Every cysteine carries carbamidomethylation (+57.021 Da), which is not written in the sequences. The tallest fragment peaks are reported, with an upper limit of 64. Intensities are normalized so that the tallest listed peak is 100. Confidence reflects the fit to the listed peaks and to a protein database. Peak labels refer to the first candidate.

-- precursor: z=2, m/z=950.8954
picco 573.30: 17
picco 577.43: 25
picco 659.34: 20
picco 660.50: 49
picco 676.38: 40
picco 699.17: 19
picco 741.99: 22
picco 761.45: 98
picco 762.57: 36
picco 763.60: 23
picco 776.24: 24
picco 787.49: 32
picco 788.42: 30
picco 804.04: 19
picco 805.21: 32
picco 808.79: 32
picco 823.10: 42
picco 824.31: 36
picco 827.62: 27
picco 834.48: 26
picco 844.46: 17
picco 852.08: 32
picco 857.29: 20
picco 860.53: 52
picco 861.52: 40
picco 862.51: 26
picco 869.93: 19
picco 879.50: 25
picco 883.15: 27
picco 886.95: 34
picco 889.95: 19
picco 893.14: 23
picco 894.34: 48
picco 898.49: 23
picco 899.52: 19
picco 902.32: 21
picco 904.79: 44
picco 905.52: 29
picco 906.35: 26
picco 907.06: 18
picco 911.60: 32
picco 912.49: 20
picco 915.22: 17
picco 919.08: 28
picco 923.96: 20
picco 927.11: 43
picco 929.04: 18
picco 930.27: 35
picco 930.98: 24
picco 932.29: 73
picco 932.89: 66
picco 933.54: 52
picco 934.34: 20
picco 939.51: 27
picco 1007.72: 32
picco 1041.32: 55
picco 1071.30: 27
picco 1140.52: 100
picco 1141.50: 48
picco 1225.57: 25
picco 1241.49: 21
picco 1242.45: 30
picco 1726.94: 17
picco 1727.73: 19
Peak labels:
y5 573.30
y6 +S 660.50
y7 +T 761.45
y8 +V 860.53
y9 +F 1007.72
y11 +M[Oxidation]A 1225.57
y14(2+) +DCD 808.79
y15(2+) +P 857.29
b5 676.38
b6 +M[Oxidation] 823.10
b7 +A 894.34
b8 +F 1041.32
b9 +V 1140.52
b10 +T 1241.49
b15 1726.94
b6-H2O 805.21
y7 iso1 762.57
b9 iso1 1141.50
Putative peptide: [Formyl]-CPDCDM[Oxidation]AFVTSGELVR (90%)
Molecular formula: C77H121N21O29S3
Theoretical neutral mass: 1899.7801 Da
Bond coverage: 10 of 15
Protein: Transcriptional repressor CTCF (CTCF, P49711)
Residues: 324-339
Protein's organism: Homo sapiens
Neutral mass: 1899.776 Da
Order not fixed by the main ion series: D3-D5, G12-V15

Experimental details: The biological material was derived from Homo sapiens. The study asks how CTCF promotes homologous recombination repair of DNA double-strand breaks through DNA end resection. SFB-tagged CTCF was tandem affinity-purified from 293T cells with or without gamma-irradiation, and the co-purified interactome was identified by LC-MS/MS. Experimental condition: strain: HEK293T; material: cells; genotype: transient expression of SFB-tagged CTCF; treatment: untreated; dose: 0 Gy; extract: SFB tandem affinity pull-down (streptavidin, S-protein), in-gel trypsin digest. For digestion, trypsin was used. Which instrument and fragmentation? Orbitrap Fusion Lumos and CID. Fragment masses are of low resolution, good to about 0.5 m/z.